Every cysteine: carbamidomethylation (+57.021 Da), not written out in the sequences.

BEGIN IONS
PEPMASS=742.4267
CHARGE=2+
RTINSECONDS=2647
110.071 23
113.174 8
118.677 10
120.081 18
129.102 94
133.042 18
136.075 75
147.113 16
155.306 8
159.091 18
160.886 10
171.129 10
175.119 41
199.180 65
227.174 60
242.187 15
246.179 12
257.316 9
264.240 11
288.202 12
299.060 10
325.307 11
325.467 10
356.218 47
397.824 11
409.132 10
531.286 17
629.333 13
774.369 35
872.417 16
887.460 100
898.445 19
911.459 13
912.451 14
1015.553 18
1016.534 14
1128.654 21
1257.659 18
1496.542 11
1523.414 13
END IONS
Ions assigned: 175.119 -> y1 | 199.180 -> a2 | 227.174 -> b2 | 242.187 -> internal LK | 288.202 -> y2 | 356.218 -> b3 | 531.286 -> y4 | 629.333 -> y10++ | 774.369 -> y6 | 887.460 -> y7 | 1015.553 -> y8 | 1257.659 -> y10
Call: LLELKLQDNELR
Reliability: 0.99
Close rivals: n/a
Formula: C65H114N18O21
Precursor error: -1.2 ppm
Matched intensity: 46%
Residues whose order the peaks leave open: Q7-D8, N9-E10

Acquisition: The sample under study is from Homo sapiens. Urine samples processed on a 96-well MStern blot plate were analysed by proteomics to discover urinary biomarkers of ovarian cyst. Sample conditions: material: urine; method: MStern blot, Q Exactive, 75 min gradient, DDA. Protein cleavage by trypsin. For these spectra the fragmentation method was HCD.